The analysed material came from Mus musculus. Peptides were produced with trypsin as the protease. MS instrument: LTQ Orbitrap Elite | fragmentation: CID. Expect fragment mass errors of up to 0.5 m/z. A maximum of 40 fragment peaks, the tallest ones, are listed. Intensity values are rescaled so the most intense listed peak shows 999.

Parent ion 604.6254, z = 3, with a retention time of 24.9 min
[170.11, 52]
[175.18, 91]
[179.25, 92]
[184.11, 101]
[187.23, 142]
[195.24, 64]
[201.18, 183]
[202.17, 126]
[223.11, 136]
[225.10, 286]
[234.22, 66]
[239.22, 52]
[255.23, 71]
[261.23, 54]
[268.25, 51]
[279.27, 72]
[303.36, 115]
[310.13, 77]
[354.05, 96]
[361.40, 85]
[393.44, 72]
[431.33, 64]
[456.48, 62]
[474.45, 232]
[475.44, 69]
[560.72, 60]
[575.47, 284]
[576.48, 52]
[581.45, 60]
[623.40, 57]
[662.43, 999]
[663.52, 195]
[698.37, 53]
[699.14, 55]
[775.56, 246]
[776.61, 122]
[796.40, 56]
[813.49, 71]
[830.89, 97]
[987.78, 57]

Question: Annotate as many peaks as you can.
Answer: 175.18 = y1; 361.40 = y3; 474.45 = y4; 575.47 = y5; 662.43 = y6; 775.56 = y7; 698.37 = b7; 813.49 = b8; 456.48 = y4-H2O; 184.11 = b3-H2O; 475.44 = y4 iso1; 576.48 = y5 iso1; 663.52 = y6 iso1; 776.61 = y7 iso1

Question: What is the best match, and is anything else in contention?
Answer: SGGEETHDSHISTIVSR
Certainty: firm